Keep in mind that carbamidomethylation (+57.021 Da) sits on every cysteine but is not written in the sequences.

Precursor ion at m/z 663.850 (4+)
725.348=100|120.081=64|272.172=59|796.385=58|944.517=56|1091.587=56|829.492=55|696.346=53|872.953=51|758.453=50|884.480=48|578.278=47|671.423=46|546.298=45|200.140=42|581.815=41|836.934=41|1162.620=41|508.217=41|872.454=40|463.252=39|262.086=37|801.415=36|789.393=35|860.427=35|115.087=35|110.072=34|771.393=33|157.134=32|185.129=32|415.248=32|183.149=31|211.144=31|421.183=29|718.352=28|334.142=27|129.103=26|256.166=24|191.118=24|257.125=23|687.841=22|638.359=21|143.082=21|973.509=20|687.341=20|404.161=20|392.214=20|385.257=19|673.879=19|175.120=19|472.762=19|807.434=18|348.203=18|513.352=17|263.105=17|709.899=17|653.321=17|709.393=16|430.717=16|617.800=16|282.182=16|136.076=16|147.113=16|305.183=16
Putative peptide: NLRAANMIPAHDSPLAALAFDASGTK [high]
Modified residues: none; Calculated monoisotopic mass: 2651.3490 Da; Share of listed intensity explained: 46%; Protein: WD repeat domain phosphoinositide-interacting protein 2 (WIPI2, Q9Y4P8); Protein positions: 191-216
Annotated peaks: 725.35 = y_7, 120.08 = imm(F), 796.39 = y_8, 696.35 = b_13²⁺, 872.95 = b_17²⁺ isotope, 884.48 = b_8, 578.28 = y_6, 200.14 = a_2, 836.93 = b_16²⁺, 508.22 = internal PAHDS, 872.45 = b_17²⁺, 463.25 = y_5, 801.42 = b_15²⁺, 110.07 = imm(H), 771.39 = b_7, 421.18 = internal PAHD, 334.14 = internal AFD, 129.10 = y_1-H2O, 256.17 = internal LAA, 257.13 = internal AAN, 687.84 = b_13-NH3²⁺, 687.34 = b_13-H2O²⁺, 392.21 = y_4, 282.18 = internal IPA, 147.11 = y_1, 305.18 = y_3

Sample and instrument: This sample is of Homo sapiens origin. Precursors were fragmented using HCD.